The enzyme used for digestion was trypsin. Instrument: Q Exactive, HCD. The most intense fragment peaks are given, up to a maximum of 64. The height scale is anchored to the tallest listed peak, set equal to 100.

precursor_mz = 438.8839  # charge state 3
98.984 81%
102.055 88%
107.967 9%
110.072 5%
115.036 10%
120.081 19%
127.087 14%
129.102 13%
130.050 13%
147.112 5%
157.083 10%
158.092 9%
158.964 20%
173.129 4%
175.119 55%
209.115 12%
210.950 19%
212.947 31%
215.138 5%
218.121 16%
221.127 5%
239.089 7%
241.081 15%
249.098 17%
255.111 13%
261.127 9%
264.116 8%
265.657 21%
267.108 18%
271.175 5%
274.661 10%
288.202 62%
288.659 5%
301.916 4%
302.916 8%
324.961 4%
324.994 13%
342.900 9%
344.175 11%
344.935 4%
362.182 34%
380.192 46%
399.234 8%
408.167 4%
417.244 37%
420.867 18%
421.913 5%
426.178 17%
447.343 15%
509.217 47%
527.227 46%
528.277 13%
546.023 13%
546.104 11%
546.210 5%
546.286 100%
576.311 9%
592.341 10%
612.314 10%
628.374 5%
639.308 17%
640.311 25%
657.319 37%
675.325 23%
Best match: EHLM[Oxidation]LEEELR [near certain, 99%]
PTMs: oxidation on M4; Elemental formula: C55H91N15O20S; Mass error: +1.0 ppm; Cleavages seen: 8 of 9; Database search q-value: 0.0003; Precursor neutral mass: 1313.630 Da; Order not shown by the fragments: E1-H2
Assigned peaks:
mz,ion
175.119,y1
288.202,y2
417.244,y3
546.286,y4
675.325,y5
267.108,b2
380.192,b3
527.227,b4
264.116,b4 2+
640.311,b5
158.092,y1-NH3
271.175,y2-NH3
399.234,y3-H2O
528.277,y4-H2O
657.319,y5-H2O
249.098,b2-H2O
362.182,b3-H2O
509.217,b4-H2O
255.111,b4-H2O 2+
576.311,b5-CH4SO
102.055,a1
612.314,a5
261.127,internal-LM[Oxidation]
110.072,immonium H